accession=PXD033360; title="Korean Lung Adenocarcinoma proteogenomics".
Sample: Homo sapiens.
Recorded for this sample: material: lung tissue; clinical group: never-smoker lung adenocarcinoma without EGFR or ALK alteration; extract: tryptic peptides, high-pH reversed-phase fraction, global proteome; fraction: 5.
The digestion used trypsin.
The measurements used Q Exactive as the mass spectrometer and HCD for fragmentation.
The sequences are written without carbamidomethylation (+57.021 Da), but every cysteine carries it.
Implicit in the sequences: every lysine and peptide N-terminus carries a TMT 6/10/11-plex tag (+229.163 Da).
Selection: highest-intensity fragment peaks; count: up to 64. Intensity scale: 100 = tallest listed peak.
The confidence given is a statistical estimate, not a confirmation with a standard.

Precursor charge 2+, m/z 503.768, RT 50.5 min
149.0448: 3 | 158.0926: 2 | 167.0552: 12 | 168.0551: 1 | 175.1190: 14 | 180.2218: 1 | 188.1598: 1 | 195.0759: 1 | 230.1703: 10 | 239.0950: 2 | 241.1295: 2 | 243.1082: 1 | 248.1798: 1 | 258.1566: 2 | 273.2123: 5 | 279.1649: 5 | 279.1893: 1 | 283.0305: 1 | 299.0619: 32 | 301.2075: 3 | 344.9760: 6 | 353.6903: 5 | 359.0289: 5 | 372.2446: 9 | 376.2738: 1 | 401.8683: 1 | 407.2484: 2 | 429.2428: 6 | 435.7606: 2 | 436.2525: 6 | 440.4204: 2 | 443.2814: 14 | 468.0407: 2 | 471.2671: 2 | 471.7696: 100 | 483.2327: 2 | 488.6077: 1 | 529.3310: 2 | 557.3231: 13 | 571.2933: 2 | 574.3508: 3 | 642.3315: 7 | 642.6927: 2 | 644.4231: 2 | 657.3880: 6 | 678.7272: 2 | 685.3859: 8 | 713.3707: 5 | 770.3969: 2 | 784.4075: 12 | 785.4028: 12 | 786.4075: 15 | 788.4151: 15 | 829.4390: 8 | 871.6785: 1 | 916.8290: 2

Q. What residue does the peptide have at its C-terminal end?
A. It is arginine (R).

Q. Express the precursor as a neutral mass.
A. Evaluating 2 × (m/z − 1.00728) gives 1005.521 Da.

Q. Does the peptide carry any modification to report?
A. Yes, this peptide has oxidation on M6.

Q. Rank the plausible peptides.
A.
  AAANQM[Oxidation]R - 98%

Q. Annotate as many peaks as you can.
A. 175.1190 is y1, 301.2075 is b1, 372.2446 is b2, 443.2814 is b3, 557.3231 is b4, 685.3859 is b5, 158.0926 is y1-NH3, 258.1566 is y2-CH4SO, 571.2933 is y5-CH4SO, 642.3315 is y6-CH4SO, 273.2123 is a1, 529.3310 is a4, 657.3880 is a5, 471.7696 is parent-CH4SO(2+), 230.1703 is cleaved tag